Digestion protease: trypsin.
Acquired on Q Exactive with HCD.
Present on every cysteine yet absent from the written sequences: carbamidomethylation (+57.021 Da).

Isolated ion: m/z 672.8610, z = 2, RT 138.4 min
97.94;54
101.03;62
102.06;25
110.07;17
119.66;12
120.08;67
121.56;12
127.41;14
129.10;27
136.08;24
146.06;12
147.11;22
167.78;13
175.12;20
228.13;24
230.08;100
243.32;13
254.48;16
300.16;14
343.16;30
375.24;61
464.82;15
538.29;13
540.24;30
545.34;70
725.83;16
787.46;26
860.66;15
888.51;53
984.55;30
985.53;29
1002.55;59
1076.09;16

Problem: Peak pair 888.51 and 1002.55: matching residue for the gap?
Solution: They sit 114.04 apart, and that matches asparagine (N) (residue mass 114.04).

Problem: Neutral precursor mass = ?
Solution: 1343.707 Da. Working: subtract the proton mass 1.00728 from the m/z, then multiply by 2.

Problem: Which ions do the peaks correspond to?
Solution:
mz,ion
175.12,y1
375.24,y3
545.34,y5
787.46,y7
888.51,y8
1002.55,y9
101.03,b1
230.08,b2
343.16,b3
984.55,y9-H2O
985.53,y9-NH3
540.24,b5-H2O
228.13,internal-LN
300.16,internal-IEG
102.06,immonium E

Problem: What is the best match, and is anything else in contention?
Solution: (carb)-GELNTIEGILSR (confidence 0.85) or other (confidence 0.15)

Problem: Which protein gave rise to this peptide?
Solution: Zinc finger ZPR1-type domain-containing protein (NEMVEDRAFT_v1g186301, A7S6J5), residues 118 to 129.

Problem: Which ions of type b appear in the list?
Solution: b1, b2 and b3.

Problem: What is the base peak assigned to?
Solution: The ion b2 accounts for m/z 230.08: the first 2 residues (GE), charge 1+.

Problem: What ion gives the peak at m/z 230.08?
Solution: m/z 230.08 is b2: the first 2 residues (GE), charge 1+.